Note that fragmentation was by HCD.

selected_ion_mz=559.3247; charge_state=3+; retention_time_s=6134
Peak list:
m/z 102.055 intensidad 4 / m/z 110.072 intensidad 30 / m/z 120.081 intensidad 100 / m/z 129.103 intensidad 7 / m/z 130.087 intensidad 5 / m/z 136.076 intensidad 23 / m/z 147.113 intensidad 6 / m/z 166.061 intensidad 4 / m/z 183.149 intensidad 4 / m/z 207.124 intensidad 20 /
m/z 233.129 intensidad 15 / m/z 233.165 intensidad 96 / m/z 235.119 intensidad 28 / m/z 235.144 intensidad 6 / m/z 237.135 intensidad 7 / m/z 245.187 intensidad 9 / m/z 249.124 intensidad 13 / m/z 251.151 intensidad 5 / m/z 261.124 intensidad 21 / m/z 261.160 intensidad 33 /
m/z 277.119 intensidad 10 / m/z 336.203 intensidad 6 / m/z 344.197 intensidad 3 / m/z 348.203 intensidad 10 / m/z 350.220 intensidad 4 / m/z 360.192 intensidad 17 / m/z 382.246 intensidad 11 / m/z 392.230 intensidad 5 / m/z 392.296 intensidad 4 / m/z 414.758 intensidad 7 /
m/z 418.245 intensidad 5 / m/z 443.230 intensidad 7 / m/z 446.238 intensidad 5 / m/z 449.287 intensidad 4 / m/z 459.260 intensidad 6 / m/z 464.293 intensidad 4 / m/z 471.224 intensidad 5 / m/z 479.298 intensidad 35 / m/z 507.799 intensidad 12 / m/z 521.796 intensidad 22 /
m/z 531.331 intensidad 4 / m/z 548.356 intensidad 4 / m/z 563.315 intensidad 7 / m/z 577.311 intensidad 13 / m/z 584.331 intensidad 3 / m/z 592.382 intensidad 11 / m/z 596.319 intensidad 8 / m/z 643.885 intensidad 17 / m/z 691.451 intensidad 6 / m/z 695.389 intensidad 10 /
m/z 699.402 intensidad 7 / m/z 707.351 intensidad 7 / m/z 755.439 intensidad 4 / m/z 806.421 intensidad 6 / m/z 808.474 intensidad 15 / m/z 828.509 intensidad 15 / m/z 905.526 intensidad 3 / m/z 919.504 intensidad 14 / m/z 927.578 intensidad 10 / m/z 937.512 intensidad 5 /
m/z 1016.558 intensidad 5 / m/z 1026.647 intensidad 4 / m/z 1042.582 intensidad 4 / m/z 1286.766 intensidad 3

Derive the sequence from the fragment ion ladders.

The precursor at m/z 559.3247 with charge 3+ has a neutral mass of 1674.952 Da.

Stepping through the y ions from the C-terminus, beginning from water plus a proton (19.018):
y2 245.187: +226.169 = a mass that would fit L/I + L/I
y3 382.246: +137.059 = H
y4 479.298: +97.052 = P
y5 592.382: +113.084 = L/I
y6 691.451: +99.069 = V
y7 828.509: +137.058 = H
y8 927.578: +99.069 = V
y9 1026.647: +99.069 = V
y11 1286.766: +260.119 = a gap that could be L/I + M(+15.99), or P + Y
Gap from the last y ion to MH+: 389.19 = residues left unassigned

That gives [gap 389.19][gap 260.119]VVHVLPH[gap 226.169]; these steps do not settle the rest. L is written for L/I.

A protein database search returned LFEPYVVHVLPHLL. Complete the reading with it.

389.19: LFE, 389.195 by calculation
260.119: PY, 260.116 by calculation
226.169: LL, 226.168 by calculation
Its calculated mass is 1674.950 Da, and the precursor gives 1674.952.

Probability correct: 99%
Peak identities: 120.081 = imm F, 233.165 = a2, 479.298 = y4, 261.160 = b2, 110.072 = imm H, 235.119 = int PH, 136.076 = imm Y, 261.124 = int PY, 207.124 = int PH-CO, 360.192 = int PYV, 643.885 = y11 2+, 828.509 = y7, 233.129 = int PY-CO, 249.124 = int FE-CO, 592.382 = y5, 382.246 = y3, 348.203 = int LPH, 277.119 = int FE, 927.578 = y8, 695.389 = int PYVVHV, 245.187 = y2, 596.319 = int PYVVH, 699.402 = y12-H2O 2+, 237.135 = int VH, 414.758 = y7 2+, 336.203 = int VVH, 691.451 = y6, 459.260 = int PYVV, 251.151 = int HL, 464.293 = y8 2+, 1026.647 = y9, 350.220 = int HVL, 102.055 = imm E, 449.287 = int VHVL, 1286.766 = y11